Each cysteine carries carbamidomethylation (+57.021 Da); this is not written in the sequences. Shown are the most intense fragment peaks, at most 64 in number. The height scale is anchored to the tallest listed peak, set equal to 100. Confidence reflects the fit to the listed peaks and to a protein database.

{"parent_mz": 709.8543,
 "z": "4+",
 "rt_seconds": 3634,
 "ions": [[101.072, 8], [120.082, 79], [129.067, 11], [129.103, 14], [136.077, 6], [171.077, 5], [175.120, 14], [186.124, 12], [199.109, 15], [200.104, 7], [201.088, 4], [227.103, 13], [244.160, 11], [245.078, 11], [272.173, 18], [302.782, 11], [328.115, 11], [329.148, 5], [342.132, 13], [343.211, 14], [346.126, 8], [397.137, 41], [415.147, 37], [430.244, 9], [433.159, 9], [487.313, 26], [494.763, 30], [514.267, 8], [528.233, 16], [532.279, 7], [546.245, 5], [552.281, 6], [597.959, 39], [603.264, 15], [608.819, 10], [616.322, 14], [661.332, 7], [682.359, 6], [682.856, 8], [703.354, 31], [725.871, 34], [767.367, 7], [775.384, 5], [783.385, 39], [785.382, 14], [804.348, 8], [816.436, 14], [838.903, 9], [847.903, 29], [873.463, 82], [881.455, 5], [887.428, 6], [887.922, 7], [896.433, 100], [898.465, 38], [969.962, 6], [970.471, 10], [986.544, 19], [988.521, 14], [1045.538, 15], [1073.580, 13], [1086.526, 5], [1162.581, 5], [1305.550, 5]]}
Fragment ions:
- 175.120: y1 +R
- 487.313: y4 +VGR
- 244.160: y4++
- 988.521: y9
- 494.763: y9++
- 552.281: y10++ +D
- 608.819: y11++ +I
- 682.359: y12++ +F
- 725.871: y13++ +S
- 783.385: y14++ +D
- 847.903: y15++ +E
- 896.433: y16++ +P
- 597.959: y16+++
- 969.962: y17++ +F
- 129.067: b2 +GA
- 200.104: b3 +A
- 329.148: b4 +E
- 514.267: b6 +GK
- 785.382: b9 +PSS
- 898.465: b10 +L
- 1045.538: b11 +F
- 1086.526: y10-NH3
- 838.903: y15-H2O++
- 887.428: y16-H2O++
- 887.922: y16-NH3++
- 767.367: b9-H2O
- 101.072: a2
- 186.124: internal-GK
- 199.109: internal-PE-CO
- 201.088: internal-AE
- 227.103: internal-PE
- 245.078: internal-ED
- 342.132: internal-PED
- 532.279: internal-PSSLF
- 120.082: imm(F)
- 682.856: y12++ iso1
- 970.471: y17++ iso1
Candidate sequences: {"GAAEGKPSSLFPEDSFIDSGEIDVGRR": "almost certain"}
Modifications: none
Formula: C122H190N34O44
Monoisotopic mass: 2835.3675 Da
Precursor error: +7.2 ppm
Intensity explained: 61%
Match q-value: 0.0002
Precursor neutral mass: 2835.388 Da

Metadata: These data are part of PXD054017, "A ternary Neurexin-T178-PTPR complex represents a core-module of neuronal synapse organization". Species listed for the study: Mus musculus and Rattus norvegicus. The proteins underwent trypsin digestion. For these spectra the fragmentation method was HCD.